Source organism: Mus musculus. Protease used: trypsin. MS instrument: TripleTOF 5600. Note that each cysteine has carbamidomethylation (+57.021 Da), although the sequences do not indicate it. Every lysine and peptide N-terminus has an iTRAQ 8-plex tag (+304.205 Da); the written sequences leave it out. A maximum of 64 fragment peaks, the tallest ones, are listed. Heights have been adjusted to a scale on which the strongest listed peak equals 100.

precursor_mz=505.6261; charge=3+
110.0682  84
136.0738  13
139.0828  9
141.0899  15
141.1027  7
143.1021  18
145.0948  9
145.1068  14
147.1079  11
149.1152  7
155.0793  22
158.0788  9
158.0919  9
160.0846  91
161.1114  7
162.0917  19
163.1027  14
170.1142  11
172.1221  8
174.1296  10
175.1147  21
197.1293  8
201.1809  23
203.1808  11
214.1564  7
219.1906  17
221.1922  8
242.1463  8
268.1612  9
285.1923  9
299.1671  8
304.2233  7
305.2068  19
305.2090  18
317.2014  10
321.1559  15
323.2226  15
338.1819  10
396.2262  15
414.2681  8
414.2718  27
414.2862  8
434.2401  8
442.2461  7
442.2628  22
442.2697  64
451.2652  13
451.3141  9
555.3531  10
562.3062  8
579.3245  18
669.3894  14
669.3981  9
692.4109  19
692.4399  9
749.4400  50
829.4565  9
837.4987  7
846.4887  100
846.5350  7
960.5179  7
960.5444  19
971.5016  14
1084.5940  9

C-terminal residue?
Arginine (R)

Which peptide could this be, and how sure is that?
HLNPGLQLYR (almost certain)

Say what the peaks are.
{"338.1819": "y2", "451.2652": "y3", "579.3245": "y4", "692.4109": "y5", "749.4400": "y6", "846.4887": "y7", "960.5179": "y8", "442.2697": "b1", "555.3531": "b2", "669.3981": "b3", "158.0919": "y1-NH3", "321.1559": "y2-NH3", "434.2401": "y3-NH3", "562.3062": "y4-NH3", "829.4565": "y7-NH3", "414.2718": "a1", "396.2262": "int(PGLQ)", "136.0738": "immonium Y"}

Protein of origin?
Arf-GAP with coiled-coil, ANK repeat and PH domain-containing protein 2 (Acap2, Q6ZQK5), residues 595 to 604.

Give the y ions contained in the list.
y2, y3, y4, y5, y6, y7 and y8.